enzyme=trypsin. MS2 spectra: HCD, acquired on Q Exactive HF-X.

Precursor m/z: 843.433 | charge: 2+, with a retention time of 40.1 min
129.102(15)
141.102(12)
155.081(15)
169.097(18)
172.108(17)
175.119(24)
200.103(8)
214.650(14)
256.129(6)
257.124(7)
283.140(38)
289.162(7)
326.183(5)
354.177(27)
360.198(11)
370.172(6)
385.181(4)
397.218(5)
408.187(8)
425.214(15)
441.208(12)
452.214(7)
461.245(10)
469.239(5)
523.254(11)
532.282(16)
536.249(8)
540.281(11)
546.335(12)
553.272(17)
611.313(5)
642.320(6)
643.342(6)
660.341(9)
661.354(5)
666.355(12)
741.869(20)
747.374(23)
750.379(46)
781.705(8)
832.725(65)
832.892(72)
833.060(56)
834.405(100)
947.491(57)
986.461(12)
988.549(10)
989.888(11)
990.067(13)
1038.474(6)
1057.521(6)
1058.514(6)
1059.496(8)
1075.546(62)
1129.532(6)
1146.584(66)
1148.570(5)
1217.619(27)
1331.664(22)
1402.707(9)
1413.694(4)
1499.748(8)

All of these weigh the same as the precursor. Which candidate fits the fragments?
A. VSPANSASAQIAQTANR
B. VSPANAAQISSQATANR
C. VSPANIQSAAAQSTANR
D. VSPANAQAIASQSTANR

Candidate B: VSPANAAQISSQATANR.

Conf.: 0.99
Fragment matches: b2-H2O 169.097, internal-AQ-CO 172.108, y1 175.119, internal-AQ 200.103, internal-SPA 256.129, internal-ANA 257.124, internal-PAN 283.140, y2 289.162, internal-PANA 354.177, y3 360.198, internal-SPAN 370.172, internal-NAAQ 385.181, internal-PANAA 425.214, b5-NH3 452.214, y4 461.245, b5 469.239, b6-NH3 523.254, y5 532.282, b6 540.281, internal-PANAAQ 553.272, b7 611.313, y6 660.341, y15-NH3 2+ 741.869, y7 747.374, y15 2+ 750.379, y8 834.405, y9 947.491, y10-NH3 1058.514, y10 1075.546, y11 1146.584, y12 1217.619, y13 1331.664, y14 1402.707, y15 1499.748